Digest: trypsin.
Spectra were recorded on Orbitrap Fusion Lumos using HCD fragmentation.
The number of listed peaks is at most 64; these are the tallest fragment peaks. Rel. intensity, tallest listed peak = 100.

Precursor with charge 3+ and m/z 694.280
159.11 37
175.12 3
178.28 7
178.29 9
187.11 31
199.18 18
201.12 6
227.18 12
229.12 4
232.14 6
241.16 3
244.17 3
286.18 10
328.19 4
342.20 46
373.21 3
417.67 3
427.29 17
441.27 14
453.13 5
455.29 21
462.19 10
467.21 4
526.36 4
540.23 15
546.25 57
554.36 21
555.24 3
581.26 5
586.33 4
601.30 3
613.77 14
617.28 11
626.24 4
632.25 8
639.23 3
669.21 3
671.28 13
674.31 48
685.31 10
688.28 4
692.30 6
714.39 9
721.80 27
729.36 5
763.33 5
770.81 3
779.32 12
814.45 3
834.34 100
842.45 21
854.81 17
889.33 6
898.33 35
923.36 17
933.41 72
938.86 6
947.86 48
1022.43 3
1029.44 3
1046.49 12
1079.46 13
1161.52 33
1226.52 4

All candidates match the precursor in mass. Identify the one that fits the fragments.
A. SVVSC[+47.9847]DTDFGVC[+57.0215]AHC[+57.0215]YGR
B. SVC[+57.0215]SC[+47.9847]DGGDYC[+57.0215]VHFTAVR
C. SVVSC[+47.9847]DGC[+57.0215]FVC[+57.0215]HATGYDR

(A)

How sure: fairly confident, 90%
Annotation: [(947.86, "y(16)^2"), (159.11, "a(2)"), (898.33, "y(15)^2"), (187.11, "b(2)"), (721.80, "y(12)^2"), (854.81, "y(14)^2"), (923.36, "y(7)"), (540.23, "y(9)^2"), (613.77, "y(10)^2"), (1079.46, "y(9)"), (671.28, "y(11)^2"), (779.32, "y(13)^2"), (286.18, "b(3)"), (462.19, "y(7)^2"), (632.25, "y(16)^3"), (889.33, "y(15)-H2O^2"), (692.30, "y(5)"), (938.86, "y(16)-H2O^2"), (232.14, "y(2)"), (453.13, "int. VSC[+47.9847]D"), (763.33, "y(6)"), (688.28, "precursor-H2O^3"), (1226.52, "y(10)"), (373.21, "b(4)"), (639.23, "b(6)"), (1022.43, "y(8)"), (175.12, "y(1)"), (555.24, "y(4)")]